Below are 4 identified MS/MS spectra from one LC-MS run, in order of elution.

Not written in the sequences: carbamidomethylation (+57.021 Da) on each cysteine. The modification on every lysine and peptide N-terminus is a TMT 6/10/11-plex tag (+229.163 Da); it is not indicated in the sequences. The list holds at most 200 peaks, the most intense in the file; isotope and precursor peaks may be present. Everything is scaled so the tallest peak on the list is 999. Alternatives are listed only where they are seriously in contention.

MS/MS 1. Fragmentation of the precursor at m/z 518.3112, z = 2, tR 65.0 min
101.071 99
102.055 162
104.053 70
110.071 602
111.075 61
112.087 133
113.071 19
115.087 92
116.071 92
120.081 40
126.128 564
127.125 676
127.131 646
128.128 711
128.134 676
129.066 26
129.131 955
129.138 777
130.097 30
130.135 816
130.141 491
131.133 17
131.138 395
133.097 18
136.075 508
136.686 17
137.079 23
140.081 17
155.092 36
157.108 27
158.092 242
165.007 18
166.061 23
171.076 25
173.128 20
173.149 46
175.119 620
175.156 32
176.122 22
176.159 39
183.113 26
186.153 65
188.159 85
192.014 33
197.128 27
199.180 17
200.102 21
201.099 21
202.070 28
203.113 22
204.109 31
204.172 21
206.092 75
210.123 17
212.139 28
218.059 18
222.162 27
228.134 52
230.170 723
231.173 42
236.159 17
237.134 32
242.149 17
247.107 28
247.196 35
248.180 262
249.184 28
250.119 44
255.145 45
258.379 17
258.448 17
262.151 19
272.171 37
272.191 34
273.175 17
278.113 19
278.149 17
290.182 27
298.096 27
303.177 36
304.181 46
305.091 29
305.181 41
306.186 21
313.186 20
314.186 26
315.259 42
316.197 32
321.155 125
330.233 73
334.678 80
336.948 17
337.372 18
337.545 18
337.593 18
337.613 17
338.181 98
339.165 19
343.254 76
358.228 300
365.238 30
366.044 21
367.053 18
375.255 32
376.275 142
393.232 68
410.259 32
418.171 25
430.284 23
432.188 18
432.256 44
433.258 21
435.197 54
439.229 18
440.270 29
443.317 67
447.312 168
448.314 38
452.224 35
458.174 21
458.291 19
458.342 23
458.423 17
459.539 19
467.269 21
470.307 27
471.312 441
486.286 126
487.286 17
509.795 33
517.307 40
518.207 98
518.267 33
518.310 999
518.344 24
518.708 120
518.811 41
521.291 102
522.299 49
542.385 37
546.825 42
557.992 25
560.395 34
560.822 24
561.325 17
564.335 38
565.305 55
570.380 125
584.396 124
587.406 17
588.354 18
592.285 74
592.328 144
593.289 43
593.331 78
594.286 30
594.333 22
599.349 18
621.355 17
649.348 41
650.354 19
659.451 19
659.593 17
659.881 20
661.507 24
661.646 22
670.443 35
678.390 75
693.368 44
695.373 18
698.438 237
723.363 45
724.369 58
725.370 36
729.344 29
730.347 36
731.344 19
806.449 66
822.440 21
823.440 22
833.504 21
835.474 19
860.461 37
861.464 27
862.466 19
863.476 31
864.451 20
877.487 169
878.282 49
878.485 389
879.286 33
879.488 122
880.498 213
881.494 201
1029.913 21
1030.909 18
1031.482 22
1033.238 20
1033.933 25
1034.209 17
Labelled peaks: 518.310 parent²⁺; 129.131 reporter; 130.135 reporter; 129.138 reporter; 230.170 intact tag; 128.128 reporter; 128.134 reporter; 127.125 reporter; 127.131 reporter; 175.119 y1; 126.128 reporter; 136.075 immonium Y; 130.141 reporter; 471.312 b2; 131.138 reporter; 358.228 b1; 158.092 y1-NH3; 698.438 b5; 112.087 immonium R-NH3; 321.155 y2-NH3; 570.380 b3; 101.071 immonium Q; 338.181 y2; 678.390 y6; 330.233 a1; 443.317 a2; 565.305 y5; 228.134 VAG internal; 231.173 intact tag M+1; 518.811 parent²⁺ M+1; 542.385 a3; 670.443 a5; 509.795 parent-NH3²⁺; 157.108 y1-H2O; 137.079 immonium Y M+1; 176.122 y1 M+1; 131.133 reporter
Putative peptide: QLVAGYR
Confidence: probable, 90%
Mods: only the fixed ones
Elemental formula: C44[13C]4H79N12[15N]O12
Backbone bonds with an ion: 5 of 6

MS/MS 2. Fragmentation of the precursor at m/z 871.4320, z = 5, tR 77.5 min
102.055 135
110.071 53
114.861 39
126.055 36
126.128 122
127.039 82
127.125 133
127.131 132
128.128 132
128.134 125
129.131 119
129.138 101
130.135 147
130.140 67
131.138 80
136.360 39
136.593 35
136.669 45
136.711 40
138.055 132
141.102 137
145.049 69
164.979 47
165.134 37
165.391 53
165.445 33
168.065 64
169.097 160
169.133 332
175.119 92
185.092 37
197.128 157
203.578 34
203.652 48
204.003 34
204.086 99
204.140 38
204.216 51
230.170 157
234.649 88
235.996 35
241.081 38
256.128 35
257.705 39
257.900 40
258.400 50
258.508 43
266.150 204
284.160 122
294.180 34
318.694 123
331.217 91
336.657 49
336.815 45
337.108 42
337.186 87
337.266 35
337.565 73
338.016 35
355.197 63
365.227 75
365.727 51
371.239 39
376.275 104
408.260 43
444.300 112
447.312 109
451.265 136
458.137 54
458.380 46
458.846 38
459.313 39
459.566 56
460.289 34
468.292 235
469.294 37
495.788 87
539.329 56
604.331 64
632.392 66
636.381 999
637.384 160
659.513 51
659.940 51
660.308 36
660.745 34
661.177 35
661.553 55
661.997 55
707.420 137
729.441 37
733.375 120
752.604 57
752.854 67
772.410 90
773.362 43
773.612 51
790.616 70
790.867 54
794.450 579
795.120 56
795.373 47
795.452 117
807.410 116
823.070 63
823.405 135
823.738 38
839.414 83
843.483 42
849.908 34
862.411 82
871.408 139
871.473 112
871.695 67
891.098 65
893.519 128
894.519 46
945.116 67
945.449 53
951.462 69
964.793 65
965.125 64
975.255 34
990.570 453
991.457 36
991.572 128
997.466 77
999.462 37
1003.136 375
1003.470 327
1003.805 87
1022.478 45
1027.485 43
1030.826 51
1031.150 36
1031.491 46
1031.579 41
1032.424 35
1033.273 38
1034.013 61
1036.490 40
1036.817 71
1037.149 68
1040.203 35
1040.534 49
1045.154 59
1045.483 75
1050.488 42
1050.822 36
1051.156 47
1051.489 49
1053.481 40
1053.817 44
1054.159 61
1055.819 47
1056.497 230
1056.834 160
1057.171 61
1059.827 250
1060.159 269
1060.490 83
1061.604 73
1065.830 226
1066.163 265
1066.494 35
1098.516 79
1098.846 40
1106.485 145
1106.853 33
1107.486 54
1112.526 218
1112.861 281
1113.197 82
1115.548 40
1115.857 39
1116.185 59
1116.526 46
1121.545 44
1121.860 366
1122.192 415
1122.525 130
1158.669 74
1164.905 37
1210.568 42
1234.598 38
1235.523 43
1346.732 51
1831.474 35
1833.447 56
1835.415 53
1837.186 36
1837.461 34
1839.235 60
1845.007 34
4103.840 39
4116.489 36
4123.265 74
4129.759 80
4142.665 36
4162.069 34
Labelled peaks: 636.381 y6; 794.450 y8; 990.570 y10; 1122.192 b29³⁺ M+1; 1003.136 b25³⁺; 1121.860 b29³⁺; 169.133 PV-CO internal; 1003.470 b25³⁺ M+1; 1066.163 b27³⁺ M+1; 468.292 y4; 1065.830 b27³⁺; 266.150 PAP internal; 637.384 y6 M+1; 169.097 PA internal; 230.170 intact tag; 197.128 PV internal; 130.135 reporter; 1106.485 b7; 141.102 PA-CO internal; 707.420 y7; 451.265 y4-NH3; 102.055 immonium E; 127.125 reporter; 128.128 reporter; 127.131 reporter; 1122.525 b29³⁺ M+2; 893.519 y9; 991.572 y10 M+1; 128.134 reporter; 318.694 y6²⁺; 126.128 reporter; 284.160 PVS internal; 733.375 b4; 129.131 reporter; 795.452 y8 M+1; 444.300 b2; 129.138 reporter; 175.119 y1; 331.217 b1; 234.649 y4²⁺; 1003.805 b25³⁺ M+2; 495.788 y10²⁺; 337.186 APAP internal; 862.411 b5; 131.138 reporter; 1158.669 y12; 1061.604 y11; 130.140 reporter; 964.793 b24³⁺; 604.331 b3; 965.125 b24³⁺ M+1; 355.197 APVS internal; 539.329 y5; 1107.486 b7 M+1; 110.071 immonium H; 1346.732 y14; 1040.534 y31³⁺ M+1; 894.519 y9 M+1; 1235.523 b8; 1053.481 b16-NH3²⁺; 371.239 y3; 469.294 y4 M+1; 185.092 PS internal; 991.457 b6; 1066.494 b27³⁺ M+2; 256.128 SPA internal; 1040.203 y31³⁺; 294.180 PPV internal
Putative peptide: TLCEEEDEGHIRPQQAAARPSSAEDTSPAPVSAPAPPVR
Confidence: secure, 99%
Mods: only the fixed ones
Elemental formula: C180[13C]4H295N54[15N]O65S
Backbone bonds with an ion: 21 of 38

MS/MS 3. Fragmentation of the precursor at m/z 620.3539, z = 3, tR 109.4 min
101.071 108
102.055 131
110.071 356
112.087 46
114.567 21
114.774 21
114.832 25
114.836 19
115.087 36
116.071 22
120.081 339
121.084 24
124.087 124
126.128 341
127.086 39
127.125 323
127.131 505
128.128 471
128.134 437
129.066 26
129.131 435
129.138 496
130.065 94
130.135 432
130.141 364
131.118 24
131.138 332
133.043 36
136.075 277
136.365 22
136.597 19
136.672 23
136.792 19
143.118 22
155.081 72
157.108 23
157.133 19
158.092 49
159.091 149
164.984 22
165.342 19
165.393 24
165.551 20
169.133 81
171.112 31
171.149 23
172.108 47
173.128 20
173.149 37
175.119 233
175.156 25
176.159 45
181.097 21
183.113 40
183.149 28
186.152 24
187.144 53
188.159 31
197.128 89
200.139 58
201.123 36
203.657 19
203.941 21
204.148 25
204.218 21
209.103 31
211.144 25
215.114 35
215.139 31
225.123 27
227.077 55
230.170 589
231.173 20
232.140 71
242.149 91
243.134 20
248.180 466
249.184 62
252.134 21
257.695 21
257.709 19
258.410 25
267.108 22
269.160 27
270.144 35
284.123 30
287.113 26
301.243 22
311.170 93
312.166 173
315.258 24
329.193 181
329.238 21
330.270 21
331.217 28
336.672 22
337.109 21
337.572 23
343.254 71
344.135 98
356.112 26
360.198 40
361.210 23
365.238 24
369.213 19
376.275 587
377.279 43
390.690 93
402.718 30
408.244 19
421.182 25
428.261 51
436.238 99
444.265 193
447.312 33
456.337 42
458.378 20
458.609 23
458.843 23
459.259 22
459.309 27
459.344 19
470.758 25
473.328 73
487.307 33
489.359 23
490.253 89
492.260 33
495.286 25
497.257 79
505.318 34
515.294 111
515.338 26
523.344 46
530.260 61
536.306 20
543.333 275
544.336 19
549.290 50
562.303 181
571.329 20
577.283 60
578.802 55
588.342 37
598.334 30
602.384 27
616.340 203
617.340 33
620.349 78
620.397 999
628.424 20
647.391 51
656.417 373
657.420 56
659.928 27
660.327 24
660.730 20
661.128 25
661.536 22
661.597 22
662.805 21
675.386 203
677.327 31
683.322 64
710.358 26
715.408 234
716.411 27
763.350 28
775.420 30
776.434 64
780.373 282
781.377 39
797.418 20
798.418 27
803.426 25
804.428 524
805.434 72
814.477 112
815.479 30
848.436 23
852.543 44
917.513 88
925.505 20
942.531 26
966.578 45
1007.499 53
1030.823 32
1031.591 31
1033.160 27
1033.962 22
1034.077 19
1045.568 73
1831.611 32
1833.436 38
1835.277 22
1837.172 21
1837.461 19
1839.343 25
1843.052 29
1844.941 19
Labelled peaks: 230.170 intact tag; 804.428 b6; 127.131 reporter; 129.138 reporter; 128.128 reporter; 128.134 reporter; 129.131 reporter; 130.135 reporter; 130.141 reporter; 126.128 reporter; 131.138 reporter; 127.125 reporter; 715.408 y7; 175.119 y1; 616.340 y6; 675.386 b5; 329.193 y3; 562.303 b4; 312.166 y3-NH3; 102.055 immonium E; 814.477 y8; 515.294 y5; 101.071 immonium Q; 917.513 b7; 620.349 parent³⁺; 1045.568 b8; 805.434 b6 M+1; 232.140 y2; 776.434 a6; 647.391 a5; 428.261 y4; 158.092 y1-NH3; 112.087 immonium R-NH3; 215.114 y2-NH3; 617.340 y6 M+1; 598.334 y6-H2O; 815.479 y8 M+1; 331.217 b1; 716.411 y7 M+1; 942.531 y9; 157.108 y1-H2O; 925.505 y9-NH3; 231.173 intact tag M+1
Putative peptide: TSSGLELQVVTSVPGR
Confidence: secure, 99%
Mods: only the fixed ones
Elemental formula: C77[13C]4H140N21[15N]O27
Backbone bonds with an ion: 13 of 15

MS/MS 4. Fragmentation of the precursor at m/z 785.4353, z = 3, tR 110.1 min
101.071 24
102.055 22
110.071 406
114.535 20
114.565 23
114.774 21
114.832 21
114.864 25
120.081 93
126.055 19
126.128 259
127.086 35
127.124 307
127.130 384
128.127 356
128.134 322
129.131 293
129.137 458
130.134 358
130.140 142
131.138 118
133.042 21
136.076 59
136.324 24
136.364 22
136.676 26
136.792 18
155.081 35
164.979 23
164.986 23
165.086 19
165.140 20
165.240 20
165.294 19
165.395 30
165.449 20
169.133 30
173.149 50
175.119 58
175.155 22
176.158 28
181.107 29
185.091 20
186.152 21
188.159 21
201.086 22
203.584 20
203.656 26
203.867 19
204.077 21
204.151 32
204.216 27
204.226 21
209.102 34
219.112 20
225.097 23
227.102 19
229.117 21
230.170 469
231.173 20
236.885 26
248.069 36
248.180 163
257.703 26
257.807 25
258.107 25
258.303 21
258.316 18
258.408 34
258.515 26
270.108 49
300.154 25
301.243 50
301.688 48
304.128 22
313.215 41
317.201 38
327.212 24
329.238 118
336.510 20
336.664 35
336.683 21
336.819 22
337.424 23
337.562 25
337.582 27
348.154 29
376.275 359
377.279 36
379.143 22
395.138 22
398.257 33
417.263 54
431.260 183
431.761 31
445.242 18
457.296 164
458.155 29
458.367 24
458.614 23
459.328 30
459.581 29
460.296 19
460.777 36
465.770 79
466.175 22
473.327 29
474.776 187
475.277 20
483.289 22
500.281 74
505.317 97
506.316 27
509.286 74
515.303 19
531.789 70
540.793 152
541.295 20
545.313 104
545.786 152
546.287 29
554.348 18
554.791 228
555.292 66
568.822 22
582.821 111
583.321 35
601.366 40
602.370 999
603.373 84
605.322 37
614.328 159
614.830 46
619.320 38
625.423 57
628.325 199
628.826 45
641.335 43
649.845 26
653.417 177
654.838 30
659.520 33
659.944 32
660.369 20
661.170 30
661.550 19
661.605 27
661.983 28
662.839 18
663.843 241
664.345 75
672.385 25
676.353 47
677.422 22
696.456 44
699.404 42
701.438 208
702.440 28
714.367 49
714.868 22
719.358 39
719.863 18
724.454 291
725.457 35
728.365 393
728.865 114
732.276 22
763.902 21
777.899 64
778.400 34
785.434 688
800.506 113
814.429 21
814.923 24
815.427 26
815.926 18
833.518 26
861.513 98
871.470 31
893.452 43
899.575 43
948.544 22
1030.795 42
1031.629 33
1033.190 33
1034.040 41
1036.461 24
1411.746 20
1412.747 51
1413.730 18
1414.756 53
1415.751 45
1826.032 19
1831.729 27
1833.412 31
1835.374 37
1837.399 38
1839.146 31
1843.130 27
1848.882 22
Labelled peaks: 602.370 y3; 785.434 parent³⁺; 230.170 intact tag; 129.137 reporter; 110.071 immonium H; 728.365 b11²⁺; 127.130 reporter; 376.275 y1; 130.134 reporter; 128.127 reporter; 128.134 reporter; 127.124 reporter; 129.131 reporter; 724.454 b5; 126.128 reporter; 663.843 b10²⁺; 554.791 b8²⁺; 701.438 y4; 628.325 b9²⁺; 474.776 b7²⁺; 431.260 b6²⁺; 653.417 b4; 457.296 b2; 545.786 b8-H2O²⁺; 130.140 reporter; 329.238 b1; 131.138 reporter; 728.865 b11²⁺ M+1; 800.506 y5; 861.513 b6; 505.317 y2; 120.081 immonium F; 603.373 y3 M+1; 465.770 b7-H2O²⁺; 664.345 b10²⁺ M+1; 555.292 b8²⁺ M+1; 777.899 b12²⁺; 625.423 a4; 301.243 a1; 301.688 y3²⁺; 628.826 b9²⁺ M+1; 696.456 a5; 899.575 y6; 719.358 b11-H2O²⁺; 619.320 b9-H2O²⁺; 248.069 SC internal; 377.279 y1 M+1; 725.457 b5 M+1; 209.102 AH internal; 778.400 b12²⁺ M+1; 431.761 b6²⁺ M+1; 654.838 b10-H2O²⁺; 181.107 AH-CO internal; 348.154 FAE internal; 546.287 b8-H2O²⁺ M+1; 702.440 y4 M+1; 506.316 y2 M+1; 833.518 a6; 300.154 AEV internal; 101.071 immonium Q; 225.097 HS internal; 201.086 AE internal; 379.143 CFA internal; 395.138 SCF internal; 948.544 b7; 102.055 immonium E; 466.175 SCFA internal; 133.042 immonium C(cam); 229.117 EV internal; 219.112 FA internal; 475.277 b7²⁺ M+1; 231.173 intact tag M+1; 227.102 PE internal; 719.863 b11-H2O²⁺ M+1; 554.348 b3
Putative peptide: VQPVAHSCFAEVVVPEK
Confidence: secure, 99%
Mods: only the fixed ones
Elemental formula: C101[13C]8H174N24[15N]2O29S
Backbone bonds with an ion: 16 of 16

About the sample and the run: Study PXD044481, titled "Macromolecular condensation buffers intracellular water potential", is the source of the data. Sample organism: Mus musculus. The sample: material: primary lung fibroblasts; tmt channels: control, hypoosmotic, hyperosmotic, low temperature, high temperature (duplicates) mixed in one run. The protein sample was treated with trypsin for digestion. Spectra were acquired by HCD fragmentation; the instrument was Q Exactive.